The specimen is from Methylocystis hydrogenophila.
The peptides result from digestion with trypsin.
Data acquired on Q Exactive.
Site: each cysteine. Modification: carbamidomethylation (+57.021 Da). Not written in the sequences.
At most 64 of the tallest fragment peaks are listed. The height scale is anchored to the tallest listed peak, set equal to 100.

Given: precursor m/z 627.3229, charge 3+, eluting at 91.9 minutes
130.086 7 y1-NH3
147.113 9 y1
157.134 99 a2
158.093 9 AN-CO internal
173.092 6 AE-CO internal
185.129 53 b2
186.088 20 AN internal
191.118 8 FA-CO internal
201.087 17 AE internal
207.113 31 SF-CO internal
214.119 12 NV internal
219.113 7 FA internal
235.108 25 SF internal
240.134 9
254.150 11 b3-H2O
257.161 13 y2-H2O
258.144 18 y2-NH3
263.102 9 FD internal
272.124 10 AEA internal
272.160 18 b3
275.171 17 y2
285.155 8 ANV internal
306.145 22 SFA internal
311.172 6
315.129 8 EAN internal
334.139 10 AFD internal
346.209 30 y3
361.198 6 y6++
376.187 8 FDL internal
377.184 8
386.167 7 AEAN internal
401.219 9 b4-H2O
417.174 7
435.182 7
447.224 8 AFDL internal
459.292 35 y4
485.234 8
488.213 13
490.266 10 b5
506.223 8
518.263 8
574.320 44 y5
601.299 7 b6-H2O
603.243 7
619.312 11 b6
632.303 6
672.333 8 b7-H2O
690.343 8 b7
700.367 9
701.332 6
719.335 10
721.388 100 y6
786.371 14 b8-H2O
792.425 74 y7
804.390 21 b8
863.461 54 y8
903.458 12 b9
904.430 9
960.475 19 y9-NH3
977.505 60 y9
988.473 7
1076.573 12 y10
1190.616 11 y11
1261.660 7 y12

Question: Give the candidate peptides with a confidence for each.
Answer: ALSFAEANVNAAFDLAQK
P(correct): 0.99

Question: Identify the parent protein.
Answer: Phasin (F7D13_12305, A0ABX6EJ18, Methylocystis rosea), residues 58 to 75; the same sequence is also encoded elsewhere (other genes: 1).